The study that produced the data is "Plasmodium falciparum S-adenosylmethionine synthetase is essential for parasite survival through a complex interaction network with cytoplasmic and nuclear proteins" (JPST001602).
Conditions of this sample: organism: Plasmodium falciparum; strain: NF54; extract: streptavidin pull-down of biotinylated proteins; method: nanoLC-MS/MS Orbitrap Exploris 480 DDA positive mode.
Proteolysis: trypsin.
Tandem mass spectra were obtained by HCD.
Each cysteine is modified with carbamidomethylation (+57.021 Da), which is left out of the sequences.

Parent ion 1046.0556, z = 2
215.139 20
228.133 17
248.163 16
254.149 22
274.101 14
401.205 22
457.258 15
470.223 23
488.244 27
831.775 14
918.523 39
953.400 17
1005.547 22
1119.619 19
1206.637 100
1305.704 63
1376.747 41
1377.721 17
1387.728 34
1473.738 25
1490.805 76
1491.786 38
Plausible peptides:
1. ITGESINAVSNSPFLEALTK [0.99]
Monoisotopic mass: 2090.0895 Da
Share of listed intensity explained: 78%
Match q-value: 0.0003
Measured neutral mass: 2090.097 Da
Cleavage: one end was not made by the enzyme
Residues the ladder does not order: I1-T2, G3-E4, P13-L18, T19-K20
Explained peaks: [(215.139, "b2"), (228.133, "internal IN"), (248.163, "y2"), (254.149, "b3-H2O"), (401.205, "b4"), (470.223, "b5-H2O"), (488.244, "b5"), (918.523, "y8"), (1005.547, "y9"), (1119.619, "y10"), (1206.637, "y11"), (1305.704, "y12"), (1376.747, "y13"), (1473.738, "y14-NH3"), (1490.805, "y14")]